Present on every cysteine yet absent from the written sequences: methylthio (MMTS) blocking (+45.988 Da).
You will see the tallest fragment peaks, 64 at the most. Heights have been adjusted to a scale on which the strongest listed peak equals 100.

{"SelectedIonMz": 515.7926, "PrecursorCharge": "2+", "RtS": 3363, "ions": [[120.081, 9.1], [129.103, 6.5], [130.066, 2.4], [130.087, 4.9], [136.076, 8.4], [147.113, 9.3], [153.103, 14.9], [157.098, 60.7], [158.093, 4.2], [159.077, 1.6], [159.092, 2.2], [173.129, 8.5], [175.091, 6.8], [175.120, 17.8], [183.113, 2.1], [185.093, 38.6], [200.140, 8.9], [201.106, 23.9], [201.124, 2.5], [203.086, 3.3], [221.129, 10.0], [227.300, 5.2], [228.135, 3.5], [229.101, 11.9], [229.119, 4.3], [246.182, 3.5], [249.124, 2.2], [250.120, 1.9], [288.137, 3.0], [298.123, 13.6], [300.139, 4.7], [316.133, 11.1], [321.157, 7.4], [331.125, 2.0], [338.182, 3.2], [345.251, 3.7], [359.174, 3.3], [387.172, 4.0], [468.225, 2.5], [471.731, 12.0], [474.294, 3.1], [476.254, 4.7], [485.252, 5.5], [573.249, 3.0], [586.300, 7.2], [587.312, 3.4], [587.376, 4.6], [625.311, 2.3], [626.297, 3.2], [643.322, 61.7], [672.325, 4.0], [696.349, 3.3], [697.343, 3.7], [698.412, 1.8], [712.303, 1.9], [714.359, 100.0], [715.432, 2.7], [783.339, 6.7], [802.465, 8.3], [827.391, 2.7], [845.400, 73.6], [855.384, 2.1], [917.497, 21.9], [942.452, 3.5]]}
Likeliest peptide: LN[Deamidated]SQLEVVK
How sure: 0.90
Other possibilities: nothing close
Formula: C45H79N11O16
Error: +0.0 ppm
Matched intensity: 11%
Cleavages seen: 8 of 8
Order not fixed by the main ion series: none
Peak assignments:
147.11	y(1)
246.18	y(2)
345.25	y(3)
474.29	y(4)
587.38	y(5)
715.43	y(6)
802.47	y(7)
917.50	y(8)
229.12	b(2)
129.10	y(1)-H2O
130.09	y(1)-NH3
698.41	y(6)-NH3
201.12	a(2)

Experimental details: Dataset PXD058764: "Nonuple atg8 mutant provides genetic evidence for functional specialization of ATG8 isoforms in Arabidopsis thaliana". The sample was obtained from Arabidopsis thaliana. Enzyme: trypsin. Precursors were fragmented using HCD; instrument: Orbitrap Exploris 480.